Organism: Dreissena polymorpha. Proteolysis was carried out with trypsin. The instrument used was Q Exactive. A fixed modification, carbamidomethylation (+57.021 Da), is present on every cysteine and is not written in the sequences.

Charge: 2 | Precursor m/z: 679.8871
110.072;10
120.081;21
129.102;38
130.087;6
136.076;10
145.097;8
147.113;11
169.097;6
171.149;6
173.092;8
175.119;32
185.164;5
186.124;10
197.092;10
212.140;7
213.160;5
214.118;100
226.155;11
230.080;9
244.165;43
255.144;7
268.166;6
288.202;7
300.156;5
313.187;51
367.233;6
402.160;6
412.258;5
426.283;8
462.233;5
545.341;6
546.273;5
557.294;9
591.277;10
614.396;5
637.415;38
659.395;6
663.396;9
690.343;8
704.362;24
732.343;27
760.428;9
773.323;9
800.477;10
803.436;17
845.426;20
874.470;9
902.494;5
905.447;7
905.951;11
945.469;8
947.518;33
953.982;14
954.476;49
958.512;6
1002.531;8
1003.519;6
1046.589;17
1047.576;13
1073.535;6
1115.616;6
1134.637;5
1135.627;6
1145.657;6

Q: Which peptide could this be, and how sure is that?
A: VNVVFADKEIPK (0.99)

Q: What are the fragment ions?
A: b2 (214.118); b3 (313.187); y2 (244.165); y1-H2O (129.102); y8 (947.518); immonium F (120.081); y9 (1046.589); y1 (147.113); y2-H2O (226.155); a2 (186.124); b2-NH3 (197.092); b9 (1002.531); b10 (1115.616); y1-NH3 (130.087); y10 (1145.657); int(FADK) (462.233); b4 (412.258)

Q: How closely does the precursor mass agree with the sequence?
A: The expected m/z is 679.8876, making the error -0.7 ppm.

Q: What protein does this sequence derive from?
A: Uncharacterized protein (DPMN_118122, A0A9D4JN80), residues 2174 to 2185.